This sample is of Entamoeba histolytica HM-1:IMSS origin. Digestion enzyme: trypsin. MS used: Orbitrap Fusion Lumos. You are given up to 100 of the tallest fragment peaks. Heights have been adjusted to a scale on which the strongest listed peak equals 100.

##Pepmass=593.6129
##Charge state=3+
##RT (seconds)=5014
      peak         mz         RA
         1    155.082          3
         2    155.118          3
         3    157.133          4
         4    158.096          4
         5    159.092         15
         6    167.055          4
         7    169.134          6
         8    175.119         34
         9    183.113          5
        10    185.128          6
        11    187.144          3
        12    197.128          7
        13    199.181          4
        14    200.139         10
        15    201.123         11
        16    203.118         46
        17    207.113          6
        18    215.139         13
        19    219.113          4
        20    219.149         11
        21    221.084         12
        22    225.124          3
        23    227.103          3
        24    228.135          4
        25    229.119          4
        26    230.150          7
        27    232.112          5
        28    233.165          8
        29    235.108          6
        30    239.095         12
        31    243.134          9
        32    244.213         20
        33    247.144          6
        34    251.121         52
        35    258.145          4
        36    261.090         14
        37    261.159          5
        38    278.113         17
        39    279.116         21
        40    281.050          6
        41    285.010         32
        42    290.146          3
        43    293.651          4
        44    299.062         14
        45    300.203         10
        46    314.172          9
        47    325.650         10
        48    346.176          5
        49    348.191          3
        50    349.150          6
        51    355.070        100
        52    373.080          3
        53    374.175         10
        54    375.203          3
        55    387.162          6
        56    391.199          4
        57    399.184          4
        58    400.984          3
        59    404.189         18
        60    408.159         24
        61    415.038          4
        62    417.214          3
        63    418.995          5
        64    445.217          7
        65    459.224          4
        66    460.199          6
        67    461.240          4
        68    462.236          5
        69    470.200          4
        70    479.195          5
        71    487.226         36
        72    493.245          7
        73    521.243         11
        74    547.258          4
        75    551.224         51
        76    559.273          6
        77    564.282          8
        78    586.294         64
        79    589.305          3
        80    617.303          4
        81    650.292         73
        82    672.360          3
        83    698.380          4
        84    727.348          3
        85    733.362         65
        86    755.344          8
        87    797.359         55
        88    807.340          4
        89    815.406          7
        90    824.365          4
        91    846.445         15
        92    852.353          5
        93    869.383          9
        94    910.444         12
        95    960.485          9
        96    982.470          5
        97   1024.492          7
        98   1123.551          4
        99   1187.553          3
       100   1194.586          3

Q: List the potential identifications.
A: FMELAYNLFVM[Oxidation]NDR
Probability correct: 99%

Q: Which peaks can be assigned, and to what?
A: 175.119 (y1); 290.146 (y2); 404.189 (y3); 551.224 (y4); 650.292 (y5); 325.650 (y5^2); 797.359 (y6); 399.184 (y6^2); 910.444 (y7); 1024.492 (y8); 1187.553 (y9); 279.116 (b2); 408.159 (b3); 521.243 (b4); 755.344 (b6); 869.383 (b7); 982.470 (b8); 387.162 (y3-17); 487.226 (y4-64); 586.294 (y5-64); 293.651 (y5-64^2); 733.362 (y6-64); 846.445 (y7-64); 960.485 (y8-64); 1123.551 (y9-64); 1194.586 (y10-64); 852.353 (b7-17); 251.121 (a2); 493.245 (a4); 727.348 (a6); 314.172 (int. ELA); 348.191 (int. LAY); 349.150 (int. AYN); 374.175 (int. MEL); 375.203 (int. NLF); 391.199 (int. YNL); 462.236 (int. LAYN)

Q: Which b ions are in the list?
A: b2, b3, b4, b6, b7 and b8.

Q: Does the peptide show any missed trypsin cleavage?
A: None present.

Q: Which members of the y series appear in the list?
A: y1, y2, y3, y4, y5, y6, y7, y8 and y9.

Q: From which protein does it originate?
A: EF-hand calcium-binding domain containing protein (EHI_060740, C4MBE2), residues 122 to 135.